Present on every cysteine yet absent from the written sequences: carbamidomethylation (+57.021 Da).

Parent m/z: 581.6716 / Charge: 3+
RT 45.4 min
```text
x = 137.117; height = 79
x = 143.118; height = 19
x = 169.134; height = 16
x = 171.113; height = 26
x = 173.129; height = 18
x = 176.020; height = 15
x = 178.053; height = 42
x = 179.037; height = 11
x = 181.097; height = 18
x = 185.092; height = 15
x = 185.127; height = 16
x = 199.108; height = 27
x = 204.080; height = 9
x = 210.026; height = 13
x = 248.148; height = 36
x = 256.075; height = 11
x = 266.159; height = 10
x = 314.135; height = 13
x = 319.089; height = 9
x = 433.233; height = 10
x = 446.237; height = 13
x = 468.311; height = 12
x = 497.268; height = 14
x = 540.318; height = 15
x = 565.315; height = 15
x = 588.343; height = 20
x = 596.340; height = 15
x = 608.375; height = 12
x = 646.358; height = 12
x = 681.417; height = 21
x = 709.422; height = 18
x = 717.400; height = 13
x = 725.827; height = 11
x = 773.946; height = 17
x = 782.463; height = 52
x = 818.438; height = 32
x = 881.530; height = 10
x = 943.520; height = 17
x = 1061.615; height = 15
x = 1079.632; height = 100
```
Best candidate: VPTTEK[Label:13C(6)15N(2)]PTVTVNFR[Label:13C(6)15N(4)]K[Label:13C(6)15N(2)]
P(correct): 99%
PTMs: a heavy SILAC label on K6, a heavy SILAC label on R14 and a heavy SILAC label on K15
Molecular formula: C59[13C]18H129N13[15N]8O23
Monoisotopic mass: 1741.9937 Da
Precursor mass error: -0.4 ppm
Explained intensity: 44%
Bond coverage: 7 of 14
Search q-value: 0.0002
Taxon: Homo sapiens
Order not shown by the fragments: V1-P2, T3-E5, P7-T8, V11-N12, F13-K15
Peak labels:
| m/z | ion |
|---|---|
| 137.117 | y1-H2O |
| 169.134 | a2 |
| 468.311 | y3 |
| 540.318 | y9^2+ |
| 565.315 | y4-NH3 |
| 608.375 | y10^2+ |
| 646.358 | b6-H2O |
| 681.417 | y5 |
| 773.946 | y13^2+ |
| 782.463 | y6 |
| 881.530 | y7 |
| 1061.615 | y9-H2O |
| 1079.632 | y9 |

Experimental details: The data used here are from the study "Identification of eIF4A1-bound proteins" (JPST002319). The sample is from Homo sapiens. Sample conditions: strain: HEK293; material: cells; extract: streptavidin pulldown; silac mix: light naive cells vs heavy SBP-tagged eIF4A1-expressing cells. Proteolytic enzyme: trypsin. Acquisition instrument: Q Exactive.